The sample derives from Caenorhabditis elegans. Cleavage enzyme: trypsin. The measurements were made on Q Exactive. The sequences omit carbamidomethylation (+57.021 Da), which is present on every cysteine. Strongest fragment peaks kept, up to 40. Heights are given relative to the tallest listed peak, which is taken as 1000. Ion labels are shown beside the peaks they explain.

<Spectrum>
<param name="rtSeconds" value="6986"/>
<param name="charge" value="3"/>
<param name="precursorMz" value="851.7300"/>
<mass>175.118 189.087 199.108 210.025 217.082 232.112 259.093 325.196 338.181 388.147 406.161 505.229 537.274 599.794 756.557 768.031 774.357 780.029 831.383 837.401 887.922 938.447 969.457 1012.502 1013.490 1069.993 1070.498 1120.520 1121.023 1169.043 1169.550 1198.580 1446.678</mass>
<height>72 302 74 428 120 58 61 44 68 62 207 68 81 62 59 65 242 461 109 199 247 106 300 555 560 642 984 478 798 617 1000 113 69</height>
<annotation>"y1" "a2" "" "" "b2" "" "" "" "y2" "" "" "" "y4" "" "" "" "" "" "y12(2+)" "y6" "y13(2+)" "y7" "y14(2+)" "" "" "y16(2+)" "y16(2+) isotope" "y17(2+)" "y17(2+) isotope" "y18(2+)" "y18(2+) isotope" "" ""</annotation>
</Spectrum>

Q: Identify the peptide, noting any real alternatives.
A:
* SEPTNSYIRPCYFTNWAQYR, confident

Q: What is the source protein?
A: Probable endochitinase (cht-1, Q11174), residues 47 to 66.

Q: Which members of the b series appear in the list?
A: b2.

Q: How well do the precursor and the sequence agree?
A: From the calculated m/z, 851.7254, an error of +5.4 ppm follows.

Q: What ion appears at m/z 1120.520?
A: The peak at m/z 1120.520 comes from y17(2+), that is, the last 17 residues (TNSYIRPCYFTNWAQYR), charge 2+.